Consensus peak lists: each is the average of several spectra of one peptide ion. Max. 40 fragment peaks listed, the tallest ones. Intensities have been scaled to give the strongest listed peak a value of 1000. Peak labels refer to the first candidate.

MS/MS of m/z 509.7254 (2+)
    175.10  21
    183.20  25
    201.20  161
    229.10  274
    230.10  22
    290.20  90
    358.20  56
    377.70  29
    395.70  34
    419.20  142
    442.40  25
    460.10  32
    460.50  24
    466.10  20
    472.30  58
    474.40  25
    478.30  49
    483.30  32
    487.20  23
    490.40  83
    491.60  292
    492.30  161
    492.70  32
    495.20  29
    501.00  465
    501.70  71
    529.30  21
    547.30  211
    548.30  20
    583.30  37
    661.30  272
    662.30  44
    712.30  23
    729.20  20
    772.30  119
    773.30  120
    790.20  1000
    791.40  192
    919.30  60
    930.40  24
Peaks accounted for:
- y1 +R, 175.10
- y2 +D, 290.20
- y3 +E, 419.20
- y4 +A, 490.40
- y5 +G, 547.30
- y6 +N, 661.30
- y7 +E, 790.20
- y7^2+, 395.70
- y8 +E, 919.30
- b2 +VE, 229.10
- b3 +E, 358.20
- b7, 729.20
- y7-H2O, 772.30
- y7-NH3, 773.30
- b6-NH3, 583.30
- b7-NH3, 712.30
- a2, 201.20
- p-H2O^2+, 501.00
- y5 isotope, 548.30
- y6 isotope, 662.30
Proposed peptides:
1. VEENGAEDR	almost certain
Modified residues: none | Theoretical neutral mass: 1017.4363 Da | Bonds covered: 8 of 8 | Protein's organism: Schizosaccharomyces pombe

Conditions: Derived from Schizosaccharomyces pombe. Tandem mass spectra were obtained by CID. MS2 resolution: low (0.5 m/z tolerance).